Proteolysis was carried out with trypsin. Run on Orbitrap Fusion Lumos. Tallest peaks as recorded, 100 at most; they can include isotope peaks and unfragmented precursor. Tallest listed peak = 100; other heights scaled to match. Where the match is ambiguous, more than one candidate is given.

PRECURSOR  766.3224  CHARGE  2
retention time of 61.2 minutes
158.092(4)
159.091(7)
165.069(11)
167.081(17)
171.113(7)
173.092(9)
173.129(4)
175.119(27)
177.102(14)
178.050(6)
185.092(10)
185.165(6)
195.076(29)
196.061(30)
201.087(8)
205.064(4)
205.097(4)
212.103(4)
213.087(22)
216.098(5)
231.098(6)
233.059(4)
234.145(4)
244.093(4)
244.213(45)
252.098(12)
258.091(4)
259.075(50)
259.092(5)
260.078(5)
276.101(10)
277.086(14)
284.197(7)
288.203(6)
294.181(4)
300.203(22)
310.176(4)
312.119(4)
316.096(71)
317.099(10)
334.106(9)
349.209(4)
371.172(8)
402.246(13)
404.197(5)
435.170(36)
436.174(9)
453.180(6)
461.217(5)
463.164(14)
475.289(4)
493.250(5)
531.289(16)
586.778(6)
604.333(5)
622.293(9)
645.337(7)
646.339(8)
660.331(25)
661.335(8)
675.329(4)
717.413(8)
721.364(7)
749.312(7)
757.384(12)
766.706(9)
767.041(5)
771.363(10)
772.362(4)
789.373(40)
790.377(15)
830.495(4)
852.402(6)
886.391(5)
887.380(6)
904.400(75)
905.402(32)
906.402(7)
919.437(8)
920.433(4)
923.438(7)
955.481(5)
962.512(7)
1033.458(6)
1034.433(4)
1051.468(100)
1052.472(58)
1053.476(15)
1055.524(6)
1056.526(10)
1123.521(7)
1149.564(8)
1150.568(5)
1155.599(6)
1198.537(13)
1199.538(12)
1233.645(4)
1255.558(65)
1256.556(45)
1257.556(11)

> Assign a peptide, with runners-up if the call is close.
EM(ox)GFFDEEENLR - firm

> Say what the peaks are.
158.092,y1-NH3
175.119,y1
177.102,int. GF-CO
205.064,int. M(ox)G
205.097,int. GF
213.087,b2-CH4SO
216.098,int. EN-CO
231.098,int. EE-CO
244.093,int. EN
259.075,b2-H2O
259.092,int. EE
260.078,b2-H2O 13C
277.086,b2
288.203,y2
316.096,b3-H2O
317.099,b3-H2O 13C
334.106,b3
402.246,y3
463.164,b4-H2O
531.289,y4
660.331,y5
661.335,y5 13C
771.363,y6-H2O
772.362,y6-H2O 13C
789.373,y6
790.377,y6 13C
886.391,y7-H2O
887.380,y7-NH3
904.400,y7
905.402,y7 13C
906.402,y7 13C2
1033.458,y8-H2O
1034.433,y8-NH3
1051.468,y8
1052.472,y8 13C
1053.476,y8 13C2
1198.537,y9
1199.538,y9 13C
1255.558,y10
1256.556,y10 13C
1257.556,y10 13C2

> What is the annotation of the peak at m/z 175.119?
It is y1 at m/z 175.119: the last residue (R), charge 1+.

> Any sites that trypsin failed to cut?
None.

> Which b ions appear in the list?
b2 and b3.

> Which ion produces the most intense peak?
The peak at m/z 1051.468 is y8: the last 8 residues (FDEEENLR), charge 1+.